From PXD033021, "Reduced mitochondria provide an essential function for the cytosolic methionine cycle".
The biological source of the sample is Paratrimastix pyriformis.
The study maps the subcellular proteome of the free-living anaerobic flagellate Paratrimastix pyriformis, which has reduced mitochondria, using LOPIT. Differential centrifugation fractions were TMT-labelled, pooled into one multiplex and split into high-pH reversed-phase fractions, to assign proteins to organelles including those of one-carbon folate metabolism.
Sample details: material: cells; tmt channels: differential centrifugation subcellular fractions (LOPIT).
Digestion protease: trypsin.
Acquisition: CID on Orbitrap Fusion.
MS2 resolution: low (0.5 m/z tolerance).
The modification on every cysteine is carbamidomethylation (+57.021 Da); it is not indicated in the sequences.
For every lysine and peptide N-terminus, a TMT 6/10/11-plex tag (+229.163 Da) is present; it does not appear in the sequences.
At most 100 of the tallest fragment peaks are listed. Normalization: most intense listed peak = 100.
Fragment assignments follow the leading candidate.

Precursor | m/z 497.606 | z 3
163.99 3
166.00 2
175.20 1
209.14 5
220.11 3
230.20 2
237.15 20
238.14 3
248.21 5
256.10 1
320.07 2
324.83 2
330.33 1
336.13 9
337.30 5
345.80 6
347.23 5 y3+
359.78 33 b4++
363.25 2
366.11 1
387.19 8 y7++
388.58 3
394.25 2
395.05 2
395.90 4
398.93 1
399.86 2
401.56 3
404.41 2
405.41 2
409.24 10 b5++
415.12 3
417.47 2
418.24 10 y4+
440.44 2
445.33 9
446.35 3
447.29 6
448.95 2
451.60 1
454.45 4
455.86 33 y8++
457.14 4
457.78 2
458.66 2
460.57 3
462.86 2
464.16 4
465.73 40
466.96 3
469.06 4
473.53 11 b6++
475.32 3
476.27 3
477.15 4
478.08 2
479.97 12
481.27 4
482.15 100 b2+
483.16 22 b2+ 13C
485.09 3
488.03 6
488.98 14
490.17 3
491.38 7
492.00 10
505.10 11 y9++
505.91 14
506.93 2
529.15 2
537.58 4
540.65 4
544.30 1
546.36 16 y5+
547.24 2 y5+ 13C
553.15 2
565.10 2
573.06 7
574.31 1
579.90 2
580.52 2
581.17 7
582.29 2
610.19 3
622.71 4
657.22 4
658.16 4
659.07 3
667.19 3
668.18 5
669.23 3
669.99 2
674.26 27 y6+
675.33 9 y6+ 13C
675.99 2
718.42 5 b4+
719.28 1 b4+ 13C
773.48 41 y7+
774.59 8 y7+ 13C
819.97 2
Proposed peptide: HDVHVQQATAR
Chance of being right: 99%
Molecular formula: C60[13C]4H104N21[15N]O19; Share of listed intensity explained: 51%; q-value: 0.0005; From protein: Lysine methyltransferase (PAPYR_2604, A0ABQ8UPN8); Protein positions: 917-927; Taxon: Paratrimastix pyriformis; Measured neutral mass: 1489.796 Da